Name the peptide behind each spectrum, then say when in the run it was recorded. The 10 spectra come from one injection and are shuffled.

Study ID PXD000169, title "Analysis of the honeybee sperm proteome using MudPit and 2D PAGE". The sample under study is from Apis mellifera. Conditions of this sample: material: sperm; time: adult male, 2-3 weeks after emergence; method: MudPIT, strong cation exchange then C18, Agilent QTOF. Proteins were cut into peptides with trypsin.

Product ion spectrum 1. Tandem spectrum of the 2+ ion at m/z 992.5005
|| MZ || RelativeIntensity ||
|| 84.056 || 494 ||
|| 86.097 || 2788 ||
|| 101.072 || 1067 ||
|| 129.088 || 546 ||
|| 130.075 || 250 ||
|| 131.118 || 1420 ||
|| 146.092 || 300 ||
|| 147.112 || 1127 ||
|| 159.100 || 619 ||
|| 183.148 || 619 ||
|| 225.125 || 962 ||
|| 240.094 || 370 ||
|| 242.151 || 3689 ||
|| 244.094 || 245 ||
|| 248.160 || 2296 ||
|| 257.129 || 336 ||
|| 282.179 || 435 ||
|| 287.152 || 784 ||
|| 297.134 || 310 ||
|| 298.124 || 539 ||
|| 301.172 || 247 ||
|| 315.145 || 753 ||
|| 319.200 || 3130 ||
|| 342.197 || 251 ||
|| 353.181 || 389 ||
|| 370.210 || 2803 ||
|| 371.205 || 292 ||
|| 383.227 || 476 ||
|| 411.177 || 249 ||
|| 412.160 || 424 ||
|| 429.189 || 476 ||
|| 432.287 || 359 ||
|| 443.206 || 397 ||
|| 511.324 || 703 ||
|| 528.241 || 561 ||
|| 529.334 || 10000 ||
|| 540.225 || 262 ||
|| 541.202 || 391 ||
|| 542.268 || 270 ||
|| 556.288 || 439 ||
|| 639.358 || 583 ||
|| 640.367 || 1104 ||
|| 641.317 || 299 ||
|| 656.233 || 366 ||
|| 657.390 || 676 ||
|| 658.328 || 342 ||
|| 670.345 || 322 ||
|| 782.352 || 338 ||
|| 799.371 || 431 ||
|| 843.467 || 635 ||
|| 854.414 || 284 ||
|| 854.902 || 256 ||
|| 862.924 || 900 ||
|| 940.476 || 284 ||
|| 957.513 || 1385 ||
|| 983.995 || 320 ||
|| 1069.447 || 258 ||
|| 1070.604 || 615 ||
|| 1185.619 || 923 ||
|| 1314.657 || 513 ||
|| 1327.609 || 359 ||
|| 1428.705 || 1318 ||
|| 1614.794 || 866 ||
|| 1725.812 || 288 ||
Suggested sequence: LQQWNEDLNWQPIATK
Match probability: 0.99
Assignments: {"L/I immonium": 86.10, "Q immonium": 101.07, "y1+": 147.11, "b2-NH3+": 225.13, "b2+": 242.15, "internal NE": 244.09, "y2+": 248.16, "internal QQ": 257.13, "internal PIA": 282.18, "internal QW-CO": 287.15, "internal QW": 315.15, "y3+": 319.20, "b3-NH3+": 353.18, "b3+": 370.21, "internal PIAT": 383.23, "internal QWN": 429.19, "y4+": 432.29, "internal QQW": 443.21, "y5-H2O+": 511.32, "y5+": 529.33, "internal LNWQ": 542.27, "b4+": 556.29, "y6-NH3+": 640.37, "y6+": 657.39, "b5+": 670.35, "b6-NH3+": 782.35, "b6+": 799.37, "y7+": 843.47, "y14-H2O++": 862.92, "y8-NH3+": 940.48, "y8+": 957.51, "p-NH3++": 984.00, "y9+": 1070.60, "y10+": 1185.62, "y11+": 1314.66, "b10+": 1327.61, "y12+": 1428.71, "y13+": 1614.79, "y14-NH3+": 1725.81}
Elution time: 20.6 minutes

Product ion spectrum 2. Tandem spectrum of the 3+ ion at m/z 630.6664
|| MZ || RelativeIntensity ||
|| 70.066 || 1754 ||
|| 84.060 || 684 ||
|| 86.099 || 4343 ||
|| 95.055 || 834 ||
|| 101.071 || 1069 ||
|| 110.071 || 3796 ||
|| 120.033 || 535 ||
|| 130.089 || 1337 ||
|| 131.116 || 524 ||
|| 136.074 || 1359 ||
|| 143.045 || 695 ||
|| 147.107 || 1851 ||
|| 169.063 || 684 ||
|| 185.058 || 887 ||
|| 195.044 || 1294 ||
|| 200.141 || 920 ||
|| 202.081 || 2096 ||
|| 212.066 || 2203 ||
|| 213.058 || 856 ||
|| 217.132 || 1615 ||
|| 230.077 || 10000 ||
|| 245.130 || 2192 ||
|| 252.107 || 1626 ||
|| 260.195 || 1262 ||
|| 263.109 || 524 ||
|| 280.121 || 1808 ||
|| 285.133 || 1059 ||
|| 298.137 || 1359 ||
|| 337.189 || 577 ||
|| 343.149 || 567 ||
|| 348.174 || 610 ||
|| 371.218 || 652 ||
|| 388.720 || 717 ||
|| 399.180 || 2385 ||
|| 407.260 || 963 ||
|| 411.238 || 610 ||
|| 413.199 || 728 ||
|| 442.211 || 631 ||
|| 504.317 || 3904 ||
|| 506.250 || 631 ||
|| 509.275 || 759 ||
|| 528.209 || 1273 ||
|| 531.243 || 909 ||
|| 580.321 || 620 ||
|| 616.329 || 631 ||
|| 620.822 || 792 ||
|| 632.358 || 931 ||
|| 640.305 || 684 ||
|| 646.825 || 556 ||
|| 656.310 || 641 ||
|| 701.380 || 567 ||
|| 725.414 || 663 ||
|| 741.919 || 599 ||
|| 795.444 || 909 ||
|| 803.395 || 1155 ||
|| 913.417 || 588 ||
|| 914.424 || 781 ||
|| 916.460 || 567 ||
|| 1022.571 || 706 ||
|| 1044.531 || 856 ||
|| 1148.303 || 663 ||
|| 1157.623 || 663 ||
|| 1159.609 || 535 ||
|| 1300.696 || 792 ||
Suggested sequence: DNLLQFHNIYQPFLK
Match probability: 0.99
Assignments: {"P immonium": 70.07, "L/I immonium": 86.10, "Q immonium": 101.07, "H immonium": 110.07, "y1-NH3+": 130.09, "Y immonium": 136.07, "a2+": 202.08, "b2-H2O+": 212.07, "b2-NH3+": 213.06, "internal PF-CO": 217.13, "b2+": 230.08, "internal PF": 245.13, "internal HN": 252.11, "y2+": 260.20, "internal FH": 285.13, "b3+": 343.15, "internal FHN": 399.18, "y3+": 407.26, "y4+": 504.32, "y9++": 580.32, "b10-H2O++": 620.82, "y5+": 632.36, "y6+": 795.44, "y8+": 1022.57, "y9+": 1159.61}
Elution time: 28.0 minutes

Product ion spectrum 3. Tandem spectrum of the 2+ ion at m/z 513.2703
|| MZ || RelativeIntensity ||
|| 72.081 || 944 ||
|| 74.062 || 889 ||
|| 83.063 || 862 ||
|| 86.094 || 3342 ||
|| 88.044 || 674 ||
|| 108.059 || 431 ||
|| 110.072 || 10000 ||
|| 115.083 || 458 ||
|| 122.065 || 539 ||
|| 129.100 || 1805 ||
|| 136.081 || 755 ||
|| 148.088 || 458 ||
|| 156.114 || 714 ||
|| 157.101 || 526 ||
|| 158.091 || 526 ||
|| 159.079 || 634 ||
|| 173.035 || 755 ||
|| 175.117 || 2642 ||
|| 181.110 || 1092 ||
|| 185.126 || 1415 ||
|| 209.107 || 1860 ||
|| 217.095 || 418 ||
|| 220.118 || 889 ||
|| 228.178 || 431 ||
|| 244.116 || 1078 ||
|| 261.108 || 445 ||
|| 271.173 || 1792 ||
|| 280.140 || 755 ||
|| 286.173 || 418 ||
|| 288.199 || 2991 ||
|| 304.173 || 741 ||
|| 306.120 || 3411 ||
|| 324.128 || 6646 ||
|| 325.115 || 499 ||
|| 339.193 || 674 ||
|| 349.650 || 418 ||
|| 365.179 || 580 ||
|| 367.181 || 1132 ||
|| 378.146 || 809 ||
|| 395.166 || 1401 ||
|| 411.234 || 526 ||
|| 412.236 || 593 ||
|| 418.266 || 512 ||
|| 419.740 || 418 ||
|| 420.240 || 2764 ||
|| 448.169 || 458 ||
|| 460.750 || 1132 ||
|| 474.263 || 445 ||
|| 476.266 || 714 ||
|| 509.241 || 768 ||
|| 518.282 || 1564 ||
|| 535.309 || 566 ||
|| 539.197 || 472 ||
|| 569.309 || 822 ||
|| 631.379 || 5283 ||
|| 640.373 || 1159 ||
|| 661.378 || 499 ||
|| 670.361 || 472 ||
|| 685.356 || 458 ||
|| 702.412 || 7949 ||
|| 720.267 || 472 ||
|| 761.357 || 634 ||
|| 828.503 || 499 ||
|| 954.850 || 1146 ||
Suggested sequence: DAHALTEIR
Match probability: 0.99
Assignments: {"T immonium": 74.06, "L/I immonium": 86.09, "H immonium": 110.07, "y1-NH3+": 158.09, "a2+": 159.08, "y1+": 175.12, "internal AL": 185.13, "y2-NH3+": 271.17, "internal AHA": 280.14, "internal ALT": 286.17, "y2+": 288.20, "b3-H2O+": 306.12, "b3+": 324.13, "b4+": 395.17, "y7-H2O++": 411.23, "y7++": 420.24, "y4+": 518.28, "y5+": 631.38, "y6+": 702.41}
Elution time: 9.5 minutes

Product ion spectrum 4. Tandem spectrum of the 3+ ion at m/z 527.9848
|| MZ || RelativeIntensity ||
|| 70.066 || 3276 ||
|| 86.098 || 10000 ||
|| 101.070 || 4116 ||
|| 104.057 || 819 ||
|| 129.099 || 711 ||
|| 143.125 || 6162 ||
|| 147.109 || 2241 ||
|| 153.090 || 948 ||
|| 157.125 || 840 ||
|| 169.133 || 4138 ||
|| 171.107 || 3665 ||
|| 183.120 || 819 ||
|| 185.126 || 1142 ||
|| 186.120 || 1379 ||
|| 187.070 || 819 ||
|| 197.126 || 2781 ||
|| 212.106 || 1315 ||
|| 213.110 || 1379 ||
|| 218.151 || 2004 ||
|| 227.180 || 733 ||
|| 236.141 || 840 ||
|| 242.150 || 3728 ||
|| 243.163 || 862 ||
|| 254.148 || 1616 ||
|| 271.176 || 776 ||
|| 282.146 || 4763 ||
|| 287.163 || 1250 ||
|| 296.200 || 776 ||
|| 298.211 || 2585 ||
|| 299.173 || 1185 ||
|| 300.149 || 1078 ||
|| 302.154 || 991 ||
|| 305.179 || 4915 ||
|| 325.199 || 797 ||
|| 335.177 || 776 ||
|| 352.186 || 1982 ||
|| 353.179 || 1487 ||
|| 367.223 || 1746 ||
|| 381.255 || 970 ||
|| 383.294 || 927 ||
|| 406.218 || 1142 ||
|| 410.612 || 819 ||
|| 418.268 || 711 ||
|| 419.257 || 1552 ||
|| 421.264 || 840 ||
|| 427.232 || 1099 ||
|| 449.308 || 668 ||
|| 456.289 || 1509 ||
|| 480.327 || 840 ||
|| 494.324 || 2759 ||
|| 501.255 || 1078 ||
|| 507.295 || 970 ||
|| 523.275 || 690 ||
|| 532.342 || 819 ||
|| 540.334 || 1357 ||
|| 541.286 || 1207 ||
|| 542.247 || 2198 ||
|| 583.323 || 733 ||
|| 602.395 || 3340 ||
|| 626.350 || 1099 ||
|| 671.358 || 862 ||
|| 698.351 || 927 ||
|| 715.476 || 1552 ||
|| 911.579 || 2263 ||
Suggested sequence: GIQGLAMPVIALISAK
Match probability: 0.99
Assignments: {"P immonium": 70.07, "L/I immonium": 86.10, "Q immonium": 101.07, "y1+": 147.11, "y3++": 153.09, "internal PV-CO": 169.13, "b2+": 171.11, "internal LA": 185.13, "internal PV": 197.13, "y2+": 218.15, "internal LI": 227.18, "internal IQ": 242.15, "a3+": 271.18, "b3-NH3+": 282.15, "y3-H2O+": 287.16, "internal IAL": 298.21, "b3+": 299.17, "y3+": 305.18, "internal PVIA": 381.26, "y4+": 418.27, "y9++": 456.29, "b6-NH3+": 523.28, "b6+": 540.33, "y6+": 602.40, "b7+": 671.36, "y7+": 715.48, "y9+": 911.58}
Elution time: 34.3 minutes

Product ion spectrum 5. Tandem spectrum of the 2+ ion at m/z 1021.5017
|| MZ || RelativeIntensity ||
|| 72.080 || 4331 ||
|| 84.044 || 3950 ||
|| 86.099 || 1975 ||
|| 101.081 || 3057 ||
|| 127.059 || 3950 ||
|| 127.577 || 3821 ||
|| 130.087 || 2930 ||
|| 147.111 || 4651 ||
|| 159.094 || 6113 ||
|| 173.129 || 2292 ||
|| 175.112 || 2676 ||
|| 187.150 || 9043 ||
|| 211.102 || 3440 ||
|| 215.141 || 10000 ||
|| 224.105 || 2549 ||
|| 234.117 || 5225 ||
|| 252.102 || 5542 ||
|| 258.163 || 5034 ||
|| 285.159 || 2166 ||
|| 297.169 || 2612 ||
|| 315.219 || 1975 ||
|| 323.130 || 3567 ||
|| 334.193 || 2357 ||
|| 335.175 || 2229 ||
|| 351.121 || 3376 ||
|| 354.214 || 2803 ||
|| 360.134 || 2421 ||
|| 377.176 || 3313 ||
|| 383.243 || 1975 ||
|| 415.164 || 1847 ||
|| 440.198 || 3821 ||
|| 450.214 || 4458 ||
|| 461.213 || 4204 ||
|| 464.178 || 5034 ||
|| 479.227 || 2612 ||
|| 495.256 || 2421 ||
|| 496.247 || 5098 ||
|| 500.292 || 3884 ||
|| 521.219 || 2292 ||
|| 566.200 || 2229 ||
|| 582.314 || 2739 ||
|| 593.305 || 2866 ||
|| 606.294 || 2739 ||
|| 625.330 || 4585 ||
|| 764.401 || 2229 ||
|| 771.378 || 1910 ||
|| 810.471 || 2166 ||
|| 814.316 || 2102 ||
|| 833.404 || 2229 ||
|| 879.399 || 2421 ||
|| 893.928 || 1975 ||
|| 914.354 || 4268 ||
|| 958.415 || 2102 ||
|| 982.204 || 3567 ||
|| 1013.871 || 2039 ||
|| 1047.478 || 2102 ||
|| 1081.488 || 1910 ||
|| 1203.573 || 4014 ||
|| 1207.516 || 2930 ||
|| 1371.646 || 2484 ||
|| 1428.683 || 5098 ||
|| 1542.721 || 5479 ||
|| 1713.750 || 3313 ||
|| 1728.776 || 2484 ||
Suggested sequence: TIVWNGPAGVFEFENFSK
Match probability: 0.99
Assignments: {"V immonium": 72.08, "E-H2O immonium": 84.04, "L/I immonium": 86.10, "y1-NH3+": 130.09, "y1+": 147.11, "W immonium": 159.09, "a2+": 187.15, "b2+": 215.14, "y4+": 495.26, "b4+": 500.29, "y10-H2O++": 593.31, "y5-H2O+": 606.29, "y6+": 771.38, "y8+": 1047.48, "y10+": 1203.57, "y12+": 1371.65, "y13+": 1428.68, "y14+": 1542.72, "y15+": 1728.78}
Elution time: 29.1 minutes

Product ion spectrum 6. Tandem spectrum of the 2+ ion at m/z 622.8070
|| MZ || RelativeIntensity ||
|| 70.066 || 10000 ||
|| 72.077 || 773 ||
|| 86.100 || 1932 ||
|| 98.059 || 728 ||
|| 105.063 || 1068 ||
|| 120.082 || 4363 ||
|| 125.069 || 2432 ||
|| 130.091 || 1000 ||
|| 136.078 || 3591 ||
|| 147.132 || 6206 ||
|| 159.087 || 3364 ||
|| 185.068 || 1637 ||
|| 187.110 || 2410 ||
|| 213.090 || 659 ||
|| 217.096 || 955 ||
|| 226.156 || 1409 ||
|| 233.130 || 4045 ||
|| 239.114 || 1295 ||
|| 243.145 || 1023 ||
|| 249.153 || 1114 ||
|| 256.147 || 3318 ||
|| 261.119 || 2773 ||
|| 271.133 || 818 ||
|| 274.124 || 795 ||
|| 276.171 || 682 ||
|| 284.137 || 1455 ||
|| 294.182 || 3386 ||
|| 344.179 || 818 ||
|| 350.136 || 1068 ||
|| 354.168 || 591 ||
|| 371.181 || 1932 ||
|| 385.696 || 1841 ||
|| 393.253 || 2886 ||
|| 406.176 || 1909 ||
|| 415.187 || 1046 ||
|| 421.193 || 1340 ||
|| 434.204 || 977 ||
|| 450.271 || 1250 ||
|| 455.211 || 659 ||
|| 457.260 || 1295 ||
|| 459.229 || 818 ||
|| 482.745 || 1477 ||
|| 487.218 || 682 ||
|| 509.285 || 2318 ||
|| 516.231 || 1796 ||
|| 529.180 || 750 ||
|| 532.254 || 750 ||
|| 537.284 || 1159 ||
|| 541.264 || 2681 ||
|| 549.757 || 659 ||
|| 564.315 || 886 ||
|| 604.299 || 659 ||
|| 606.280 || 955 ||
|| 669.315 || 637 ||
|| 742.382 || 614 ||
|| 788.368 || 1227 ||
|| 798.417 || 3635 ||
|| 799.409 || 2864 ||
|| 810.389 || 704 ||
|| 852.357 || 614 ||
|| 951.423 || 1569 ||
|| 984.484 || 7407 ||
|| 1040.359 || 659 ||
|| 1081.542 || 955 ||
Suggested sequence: YPWSFNGVFK
Match probability: 0.99
Assignments: {"P immonium": 70.07, "F immonium": 120.08, "y1-NH3+": 130.09, "Y immonium": 136.08, "a2+": 233.13, "internal PW-CO": 256.15, "b2+": 261.12, "y2-H2O+": 276.17, "internal PW": 284.14, "y2+": 294.18, "y3+": 393.25, "internal SFNG": 406.18, "y4+": 450.27, "b4-H2O+": 516.23, "y9-H2O++": 532.25, "y9++": 541.26, "y5+": 564.32, "y7+": 798.42, "y7+ isotope": 799.41, "b7+": 852.36, "b8+": 951.42, "y8+": 984.48, "y9+": 1081.54}
Elution time: 23.3 minutes

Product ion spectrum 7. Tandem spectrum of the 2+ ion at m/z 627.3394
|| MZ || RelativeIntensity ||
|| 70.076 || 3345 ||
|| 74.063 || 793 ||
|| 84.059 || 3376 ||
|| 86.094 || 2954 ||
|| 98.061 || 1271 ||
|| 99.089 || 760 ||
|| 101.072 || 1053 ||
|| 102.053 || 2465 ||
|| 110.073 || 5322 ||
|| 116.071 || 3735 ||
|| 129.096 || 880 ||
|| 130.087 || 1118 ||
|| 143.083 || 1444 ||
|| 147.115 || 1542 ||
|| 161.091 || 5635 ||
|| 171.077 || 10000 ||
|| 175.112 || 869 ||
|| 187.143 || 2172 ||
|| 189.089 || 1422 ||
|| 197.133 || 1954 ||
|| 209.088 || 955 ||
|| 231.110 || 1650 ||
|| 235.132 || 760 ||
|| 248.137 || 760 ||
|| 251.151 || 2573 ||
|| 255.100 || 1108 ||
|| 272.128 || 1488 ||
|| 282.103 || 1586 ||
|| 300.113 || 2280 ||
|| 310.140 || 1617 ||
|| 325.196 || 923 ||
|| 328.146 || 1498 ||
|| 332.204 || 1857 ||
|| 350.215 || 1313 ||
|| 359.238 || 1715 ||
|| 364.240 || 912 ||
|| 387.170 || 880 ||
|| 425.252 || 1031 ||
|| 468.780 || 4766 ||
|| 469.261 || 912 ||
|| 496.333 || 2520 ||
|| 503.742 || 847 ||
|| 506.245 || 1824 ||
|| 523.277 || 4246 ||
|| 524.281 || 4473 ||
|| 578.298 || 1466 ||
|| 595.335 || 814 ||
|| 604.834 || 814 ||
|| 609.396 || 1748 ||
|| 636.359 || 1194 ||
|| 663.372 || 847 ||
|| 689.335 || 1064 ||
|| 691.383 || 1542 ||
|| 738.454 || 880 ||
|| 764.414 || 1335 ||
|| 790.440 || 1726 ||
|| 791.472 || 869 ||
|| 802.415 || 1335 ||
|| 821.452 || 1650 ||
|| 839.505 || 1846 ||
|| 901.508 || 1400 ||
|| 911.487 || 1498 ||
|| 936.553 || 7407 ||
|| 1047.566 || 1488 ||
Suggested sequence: STEPTELHLVK
Match probability: 0.99
Assignments: {"T immonium": 74.06, "L/I immonium": 86.09, "E immonium": 102.05, "H immonium": 110.07, "y1-NH3+": 130.09, "y1+": 147.12, "a2+": 161.09, "b2-H2O+": 171.08, "b2+": 189.09, "internal LH": 251.15, "b3-H2O+": 300.11, "internal HLV": 350.22, "internal LHL": 364.24, "y8++": 468.78, "y4+": 496.33, "internal PTELH": 578.30, "y5+": 609.40, "internal PTELHL": 691.38, "y6+": 738.45, "y7+": 839.51, "y8+": 936.55, "y9-H2O+": 1047.57}
Elution time: 10.8 minutes

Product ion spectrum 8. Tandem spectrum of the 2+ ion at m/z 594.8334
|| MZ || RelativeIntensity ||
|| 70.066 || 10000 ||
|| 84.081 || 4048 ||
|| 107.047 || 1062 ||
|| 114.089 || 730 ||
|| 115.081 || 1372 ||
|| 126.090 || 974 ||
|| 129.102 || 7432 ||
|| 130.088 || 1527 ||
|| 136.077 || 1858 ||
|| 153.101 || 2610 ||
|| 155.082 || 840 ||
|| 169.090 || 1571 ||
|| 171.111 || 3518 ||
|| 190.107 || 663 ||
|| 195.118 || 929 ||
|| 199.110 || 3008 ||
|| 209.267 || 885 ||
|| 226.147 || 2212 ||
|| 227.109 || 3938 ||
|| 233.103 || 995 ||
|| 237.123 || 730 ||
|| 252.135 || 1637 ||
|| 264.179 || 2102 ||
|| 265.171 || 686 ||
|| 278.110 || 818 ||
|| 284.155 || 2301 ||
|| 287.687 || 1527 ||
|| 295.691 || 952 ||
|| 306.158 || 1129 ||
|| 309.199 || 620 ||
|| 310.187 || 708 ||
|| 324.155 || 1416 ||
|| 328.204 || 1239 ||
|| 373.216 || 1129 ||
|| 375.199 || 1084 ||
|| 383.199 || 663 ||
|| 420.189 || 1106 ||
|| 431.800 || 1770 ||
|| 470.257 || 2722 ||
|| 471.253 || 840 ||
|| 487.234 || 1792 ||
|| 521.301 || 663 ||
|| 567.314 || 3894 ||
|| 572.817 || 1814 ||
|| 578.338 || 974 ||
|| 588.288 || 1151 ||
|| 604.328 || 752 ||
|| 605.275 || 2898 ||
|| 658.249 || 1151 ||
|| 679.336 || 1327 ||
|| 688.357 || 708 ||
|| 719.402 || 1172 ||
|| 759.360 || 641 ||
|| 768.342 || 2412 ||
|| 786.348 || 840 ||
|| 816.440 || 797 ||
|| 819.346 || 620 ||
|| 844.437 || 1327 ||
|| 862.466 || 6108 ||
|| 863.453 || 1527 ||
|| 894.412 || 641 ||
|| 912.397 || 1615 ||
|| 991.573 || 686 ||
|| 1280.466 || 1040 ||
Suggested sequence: TPKPPTPPPEK
Match probability: 0.99
Assignments: {"P immonium": 70.07, "K-NH3 immonium": 84.08, "y1-H2O+": 129.10, "y1-NH3+": 130.09, "a2+": 171.11, "b2+": 199.11, "y5++": 284.16, "b3-H2O+": 309.20, "b3-NH3+": 310.19, "internal PPE": 324.16, "y3+": 373.22, "y7++": 383.20, "y4+": 470.26, "y4+ isotope": 471.25, "b5+": 521.30, "y5+": 567.31, "b6-H2O+": 604.33, "b7+": 719.40, "b8+": 816.44, "y8-H2O+": 844.44, "y8+": 862.47}
Elution time: 5.7 minutes

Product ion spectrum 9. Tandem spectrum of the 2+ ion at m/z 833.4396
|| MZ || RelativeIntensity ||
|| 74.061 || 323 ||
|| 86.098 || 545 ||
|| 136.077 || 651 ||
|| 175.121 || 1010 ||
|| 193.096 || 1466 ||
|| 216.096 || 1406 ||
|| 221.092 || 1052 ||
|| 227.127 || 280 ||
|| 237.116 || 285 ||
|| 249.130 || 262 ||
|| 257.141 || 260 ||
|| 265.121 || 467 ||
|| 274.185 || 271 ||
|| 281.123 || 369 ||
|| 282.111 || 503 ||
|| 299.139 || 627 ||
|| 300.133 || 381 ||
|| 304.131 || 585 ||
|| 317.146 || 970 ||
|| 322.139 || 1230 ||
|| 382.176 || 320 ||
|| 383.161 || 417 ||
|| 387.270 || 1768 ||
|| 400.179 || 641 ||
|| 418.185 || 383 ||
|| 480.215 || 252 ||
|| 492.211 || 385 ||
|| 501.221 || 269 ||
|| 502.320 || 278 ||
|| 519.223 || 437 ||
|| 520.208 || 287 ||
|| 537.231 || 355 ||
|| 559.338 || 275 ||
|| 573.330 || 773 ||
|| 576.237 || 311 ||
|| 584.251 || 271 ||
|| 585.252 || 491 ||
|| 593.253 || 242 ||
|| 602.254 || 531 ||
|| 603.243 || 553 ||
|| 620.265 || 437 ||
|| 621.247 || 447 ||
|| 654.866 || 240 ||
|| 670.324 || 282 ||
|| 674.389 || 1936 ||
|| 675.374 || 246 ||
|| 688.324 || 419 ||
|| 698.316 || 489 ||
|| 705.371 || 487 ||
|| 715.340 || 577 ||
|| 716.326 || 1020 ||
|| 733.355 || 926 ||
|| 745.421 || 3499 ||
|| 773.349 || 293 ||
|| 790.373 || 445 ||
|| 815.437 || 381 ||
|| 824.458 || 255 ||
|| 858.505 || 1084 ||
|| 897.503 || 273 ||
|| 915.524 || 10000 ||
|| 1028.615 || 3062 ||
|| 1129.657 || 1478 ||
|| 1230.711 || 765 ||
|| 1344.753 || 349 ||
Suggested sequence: GYTNTTIGLATADIVR
Match probability: 0.99
Assignments: {"T immonium": 74.06, "L/I immonium": 86.10, "Y immonium": 136.08, "y1+": 175.12, "a2+": 193.10, "internal TN": 216.10, "b2+": 221.09, "internal YT": 265.12, "y2+": 274.19, "internal TNT-H2O": 299.14, "b3-H2O+": 304.13, "internal TNT": 317.15, "b3+": 322.14, "y3+": 387.27, "internal YTNT": 480.22, "b5-H2O+": 519.22, "b5-NH3+": 520.21, "b5+": 537.23, "y5+": 573.33, "b6-H2O+": 620.27, "b6-NH3+": 621.25, "y6+": 674.39, "b7-H2O+": 733.36, "y7+": 745.42, "b8-H2O+": 790.37, "y8+": 858.51, "y9-H2O+": 897.50, "y9+": 915.52, "y10+": 1028.62, "y11+": 1129.66, "y12+": 1230.71, "y13+": 1344.75}
Elution time: 19.0 minutes

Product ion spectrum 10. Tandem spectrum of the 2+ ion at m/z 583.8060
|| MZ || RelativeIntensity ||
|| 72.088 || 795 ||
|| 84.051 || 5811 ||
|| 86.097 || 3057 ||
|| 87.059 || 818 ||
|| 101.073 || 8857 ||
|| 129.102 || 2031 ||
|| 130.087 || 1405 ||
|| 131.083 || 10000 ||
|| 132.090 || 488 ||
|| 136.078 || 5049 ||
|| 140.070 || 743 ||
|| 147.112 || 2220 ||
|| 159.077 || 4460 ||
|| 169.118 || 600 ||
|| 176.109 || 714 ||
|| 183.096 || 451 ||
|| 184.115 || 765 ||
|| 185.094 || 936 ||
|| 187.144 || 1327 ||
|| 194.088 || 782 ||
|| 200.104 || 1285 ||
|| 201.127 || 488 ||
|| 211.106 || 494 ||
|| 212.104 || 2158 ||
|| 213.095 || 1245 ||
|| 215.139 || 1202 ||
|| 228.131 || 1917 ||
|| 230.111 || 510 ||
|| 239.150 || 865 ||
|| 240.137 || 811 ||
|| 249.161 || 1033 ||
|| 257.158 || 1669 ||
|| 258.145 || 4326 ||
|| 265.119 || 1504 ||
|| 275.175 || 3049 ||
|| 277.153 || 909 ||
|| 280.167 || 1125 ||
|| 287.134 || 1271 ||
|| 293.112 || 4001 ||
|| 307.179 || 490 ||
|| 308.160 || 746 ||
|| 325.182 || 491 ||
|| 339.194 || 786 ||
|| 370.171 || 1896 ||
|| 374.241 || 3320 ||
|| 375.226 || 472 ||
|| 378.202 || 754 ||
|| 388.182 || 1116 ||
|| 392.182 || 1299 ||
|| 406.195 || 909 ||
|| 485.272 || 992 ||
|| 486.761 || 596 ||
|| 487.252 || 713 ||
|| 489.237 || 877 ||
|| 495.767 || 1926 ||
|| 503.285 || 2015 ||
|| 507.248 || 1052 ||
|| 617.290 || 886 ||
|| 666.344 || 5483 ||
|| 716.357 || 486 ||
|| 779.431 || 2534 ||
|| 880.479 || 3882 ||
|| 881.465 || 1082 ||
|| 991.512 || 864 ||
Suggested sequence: SAQTIYEVQK
Match probability: 0.99
Assignments: {"L/I immonium": 86.10, "Q immonium": 101.07, "y1-H2O+": 129.10, "y1-NH3+": 130.09, "a2+": 131.08, "Y immonium": 136.08, "y1+": 147.11, "b2+": 159.08, "internal TI-CO": 187.14, "internal AQ": 200.10, "internal QT-H2O": 212.10, "internal TI": 215.14, "internal VQ": 228.13, "internal QT": 230.11, "internal IY-CO": 249.16, "y2-H2O+": 257.16, "y2-NH3+": 258.15, "internal YE-CO": 265.12, "y2+": 275.18, "internal IY": 277.15, "b3+": 287.13, "internal YE": 293.11, "b4-H2O+": 370.17, "y3+": 374.24, "internal TIY": 378.20, "b4+": 388.18, "internal YEV": 392.18, "internal IYE": 406.20, "y4-H2O+": 485.27, "y8-H2O++": 495.77, "y4+": 503.29, "internal TIYE": 507.25, "y5+": 666.34, "y6+": 779.43, "y7+": 880.48, "y8-NH3+": 991.51}
Elution time: 7.1 minutes